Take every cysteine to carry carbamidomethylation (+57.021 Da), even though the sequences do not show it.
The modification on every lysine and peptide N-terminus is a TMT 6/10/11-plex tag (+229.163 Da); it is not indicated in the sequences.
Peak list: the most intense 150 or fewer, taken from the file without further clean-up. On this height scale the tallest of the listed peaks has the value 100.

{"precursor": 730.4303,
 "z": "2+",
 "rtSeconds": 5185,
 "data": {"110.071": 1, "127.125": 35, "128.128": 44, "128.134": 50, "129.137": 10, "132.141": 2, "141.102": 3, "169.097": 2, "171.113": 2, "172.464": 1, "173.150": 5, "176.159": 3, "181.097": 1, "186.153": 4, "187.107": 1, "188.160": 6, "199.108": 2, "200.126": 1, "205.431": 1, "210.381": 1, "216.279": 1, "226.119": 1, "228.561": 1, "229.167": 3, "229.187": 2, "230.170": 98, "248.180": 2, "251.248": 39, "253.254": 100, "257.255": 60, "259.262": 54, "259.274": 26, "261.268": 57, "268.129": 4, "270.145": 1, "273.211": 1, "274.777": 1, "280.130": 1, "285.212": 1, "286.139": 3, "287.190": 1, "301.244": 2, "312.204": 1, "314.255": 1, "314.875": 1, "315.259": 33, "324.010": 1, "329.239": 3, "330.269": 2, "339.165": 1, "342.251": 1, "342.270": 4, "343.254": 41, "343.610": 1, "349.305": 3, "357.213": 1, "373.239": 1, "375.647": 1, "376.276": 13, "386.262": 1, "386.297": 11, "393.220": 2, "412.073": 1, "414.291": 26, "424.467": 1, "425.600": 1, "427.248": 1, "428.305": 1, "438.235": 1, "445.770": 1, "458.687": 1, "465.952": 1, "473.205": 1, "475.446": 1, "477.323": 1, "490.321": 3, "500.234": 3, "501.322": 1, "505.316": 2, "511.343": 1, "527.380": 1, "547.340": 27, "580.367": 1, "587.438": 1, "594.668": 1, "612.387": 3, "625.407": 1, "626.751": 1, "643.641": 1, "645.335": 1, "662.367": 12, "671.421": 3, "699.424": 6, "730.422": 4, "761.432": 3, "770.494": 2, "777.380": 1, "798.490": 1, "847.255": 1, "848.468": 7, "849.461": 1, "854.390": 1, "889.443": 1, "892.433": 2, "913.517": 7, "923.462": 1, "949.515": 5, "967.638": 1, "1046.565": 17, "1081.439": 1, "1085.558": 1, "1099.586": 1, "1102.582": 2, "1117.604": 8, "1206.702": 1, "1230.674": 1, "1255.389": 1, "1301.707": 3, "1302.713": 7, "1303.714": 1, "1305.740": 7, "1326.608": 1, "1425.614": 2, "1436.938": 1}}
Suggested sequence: LAPTSVDGNK
Match probability: 99%
Molecular formula: C58[13C]8H112N14[15N]2O20 | Theoretical neutral mass: 1458.8448 Da | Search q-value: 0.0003 | Protein's organism: Mytilus galloprovincialis | Measured neutral mass: 1458.846 Da | Order not fixed by the main ion series: none
Fragment ions: 127.125 reporter ion, 128.128 reporter ion, 128.134 reporter ion, 129.137 reporter ion, 230.170 tag ion, 268.129 internal PTS-18, 270.145 internal APT, 286.139 internal PTS, 315.259 a1, 343.254 b1, 376.276 y1, 386.297 a2, 414.291 b2, 490.321 y2, 500.234 internal PTSVD, 511.343 b3, 547.340 y3, 612.387 b4, 645.335 y4-17, 662.367 y4, 699.424 b5, 761.432 y5, 770.494 a6, 798.490 b6, 848.468 y6, 913.517 b7, 949.515 y7, 1046.565 y8, 1099.586 y9-18, 1117.604 y9

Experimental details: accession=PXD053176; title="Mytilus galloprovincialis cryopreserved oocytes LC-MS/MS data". The biological material was derived from Mytilus galloprovincialis. The sample: material: oocytes; multiplexed conditions: seawater control, DMSO 1.5 M, ethylene glycol 1.5 M, each cryoprotectant with flash freezing or monitored slow freezing; fraction: 4. Protein digestion was performed with trypsin. Spectra from LTQ Orbitrap Elite.